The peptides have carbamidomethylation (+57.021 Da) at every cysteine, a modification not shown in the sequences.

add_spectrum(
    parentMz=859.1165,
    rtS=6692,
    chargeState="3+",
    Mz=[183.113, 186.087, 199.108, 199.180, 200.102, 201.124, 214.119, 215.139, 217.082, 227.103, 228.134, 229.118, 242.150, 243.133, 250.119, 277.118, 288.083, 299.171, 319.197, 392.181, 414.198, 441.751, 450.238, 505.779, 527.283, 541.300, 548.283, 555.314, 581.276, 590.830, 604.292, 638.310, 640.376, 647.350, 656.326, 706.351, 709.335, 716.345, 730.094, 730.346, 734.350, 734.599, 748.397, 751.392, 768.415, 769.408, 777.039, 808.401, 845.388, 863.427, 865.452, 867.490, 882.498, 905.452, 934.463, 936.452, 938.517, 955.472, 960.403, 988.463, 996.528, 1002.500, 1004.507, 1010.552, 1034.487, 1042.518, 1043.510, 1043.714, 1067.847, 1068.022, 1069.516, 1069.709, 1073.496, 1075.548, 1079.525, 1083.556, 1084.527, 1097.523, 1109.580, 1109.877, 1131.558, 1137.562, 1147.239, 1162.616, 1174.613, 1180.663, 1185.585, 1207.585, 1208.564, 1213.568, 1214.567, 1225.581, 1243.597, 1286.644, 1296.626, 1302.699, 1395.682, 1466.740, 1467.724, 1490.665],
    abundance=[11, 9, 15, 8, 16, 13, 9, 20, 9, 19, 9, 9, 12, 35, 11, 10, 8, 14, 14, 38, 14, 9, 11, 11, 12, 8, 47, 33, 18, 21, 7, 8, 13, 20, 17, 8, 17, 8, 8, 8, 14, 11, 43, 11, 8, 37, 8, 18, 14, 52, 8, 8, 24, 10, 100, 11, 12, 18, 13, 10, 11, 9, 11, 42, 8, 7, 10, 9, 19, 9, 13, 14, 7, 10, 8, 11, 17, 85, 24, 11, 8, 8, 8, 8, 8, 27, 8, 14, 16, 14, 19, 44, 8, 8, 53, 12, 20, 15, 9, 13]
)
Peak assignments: 392.181: y3+, 548.283: y4+, 647.350: y5+, 748.397: y6+, 863.427: y7+, 934.463: y8+, 1097.523: y9+, 1225.581: y10+, 1296.626: y11+, 1395.682: y12+, 1466.740: y13+, 243.133: b2+, 541.300: b5+, 656.326: b6+, 769.408: b7+, 882.498: b8+, 1010.552: b9+, 1180.663: b11+, 277.118: y2-H2O+, 1079.525: y9-H2O+, 1207.585: y10-H2O+, 1208.564: y10-NH3+, 604.292: y10-H2O++, 638.310: b6-H2O+, 751.392: b7-H2O+, 215.139: a2+, 183.113: internal-TV-H2O, 186.087: internal-GQ, 199.108: internal-PE-CO, 200.102: internal-AQ, 201.124: internal-TV, 217.082: internal-DT, 227.103: internal-PE, 228.134: internal-QV, 229.118: internal-DL, 242.150: internal-IQ, 299.171: internal-IGQ, 414.198: internal-IGQD
Proposed peptide: LEIGQDLIQVAVAQYADTVRPEF, 99%
Modifications: none | Molecular formula: C116H183N29O37 | Monoisotopic mass: 2574.3330 Da | From protein: Collagen alpha-3(VI) chain (COL6A3, P12111) | Taxon: Homo sapiens | Measured neutral mass: 2574.328 Da | Stretches of unproven order: L1-E2, I3-Q5, P21-F23

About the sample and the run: Sample origin: Homo sapiens. Experimental condition: material: lung tissue; clinical group: adjacent non-malignant lung tissue; method: nanoLC-MS/MS, Q Exactive Plus, data-dependent, label-free. The peptide ions were fragmented by HCD.